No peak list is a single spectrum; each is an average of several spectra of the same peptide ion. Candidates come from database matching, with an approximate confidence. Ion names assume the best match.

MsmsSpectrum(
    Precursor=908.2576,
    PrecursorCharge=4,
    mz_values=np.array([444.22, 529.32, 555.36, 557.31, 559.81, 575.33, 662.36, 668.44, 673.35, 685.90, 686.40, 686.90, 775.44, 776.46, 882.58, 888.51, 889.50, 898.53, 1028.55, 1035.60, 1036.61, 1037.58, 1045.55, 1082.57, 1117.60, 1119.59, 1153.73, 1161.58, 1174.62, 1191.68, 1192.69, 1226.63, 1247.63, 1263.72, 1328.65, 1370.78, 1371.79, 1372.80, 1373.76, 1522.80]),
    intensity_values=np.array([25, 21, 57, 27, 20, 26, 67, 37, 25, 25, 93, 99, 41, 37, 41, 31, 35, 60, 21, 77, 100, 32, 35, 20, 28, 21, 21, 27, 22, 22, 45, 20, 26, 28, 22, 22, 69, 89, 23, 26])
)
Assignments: 555.36 = y5 | 668.44 = y6 | 882.58 = y8 | 1153.73 = y11 | 444.22 = b5 | 557.31 = b6 | 529.32 = a6
Best hit: AAMLGLPLTLRPYSPN[Deamidated]SPAQPQTAGTLTLLPVALR
Reliability: 0.60

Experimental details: Sample: Escherichia coli. The technique used to fragment the peptides was HCD.